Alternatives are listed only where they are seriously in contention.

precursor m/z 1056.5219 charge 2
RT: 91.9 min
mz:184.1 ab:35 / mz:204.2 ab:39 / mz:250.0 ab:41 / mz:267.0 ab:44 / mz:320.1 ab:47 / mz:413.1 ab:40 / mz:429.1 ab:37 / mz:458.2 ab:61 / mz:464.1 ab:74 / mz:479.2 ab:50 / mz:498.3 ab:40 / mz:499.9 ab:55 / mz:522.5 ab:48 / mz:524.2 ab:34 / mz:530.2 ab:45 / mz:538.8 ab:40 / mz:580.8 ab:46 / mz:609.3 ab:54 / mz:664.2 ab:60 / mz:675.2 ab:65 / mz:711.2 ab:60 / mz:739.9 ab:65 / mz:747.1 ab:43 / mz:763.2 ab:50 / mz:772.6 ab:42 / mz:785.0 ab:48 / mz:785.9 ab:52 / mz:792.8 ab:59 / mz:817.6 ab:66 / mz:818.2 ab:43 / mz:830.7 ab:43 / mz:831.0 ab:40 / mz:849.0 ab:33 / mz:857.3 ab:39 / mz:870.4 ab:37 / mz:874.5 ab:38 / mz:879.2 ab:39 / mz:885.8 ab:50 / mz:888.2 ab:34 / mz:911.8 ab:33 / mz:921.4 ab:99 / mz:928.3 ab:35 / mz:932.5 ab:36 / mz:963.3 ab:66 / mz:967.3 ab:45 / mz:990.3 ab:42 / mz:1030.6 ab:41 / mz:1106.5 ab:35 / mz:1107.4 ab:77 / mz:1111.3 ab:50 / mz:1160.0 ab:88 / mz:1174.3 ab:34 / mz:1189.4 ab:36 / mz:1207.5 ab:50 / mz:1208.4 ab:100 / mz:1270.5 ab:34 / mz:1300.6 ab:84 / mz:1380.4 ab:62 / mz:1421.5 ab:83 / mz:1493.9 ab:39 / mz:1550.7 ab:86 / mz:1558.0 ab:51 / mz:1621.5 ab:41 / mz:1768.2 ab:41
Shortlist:
* LGYSAAGATITGQSPDAYAAAR - highly likely, 90%
Formula: C91H142N26O32; Matched intensity: 11%; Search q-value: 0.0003; Source protein: Flp pilus assembly protein, secretin (cpaC2, Q0K4T8); Species: Cupriavidus necator; Measured neutral mass: 2111.029 Da
Assigned peaks:
711.2	y14²⁺
747.1	y15²⁺
921.4	y9
1106.5	y11
1207.5	y12
1421.5	y14

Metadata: Organism: Cupriavidus necator H16. Cell lysis and trypsin digestion by pressure cycling; nanoLC 240 min on Ultimate 3000 with Orbitrap Fusion Lumos, data-dependent OT-IT acquisition; label-free quantification in Proteome Discoverer. Sample conditions: strain: H16 (ATCC 17699); material: cell pellet; medium: defined minimal medium DSM 55 modified. The digest was prepared with trypsin. Recorded on Orbitrap Fusion Lumos. Fragments were measured at unit resolution, so match them within 0.5 m/z.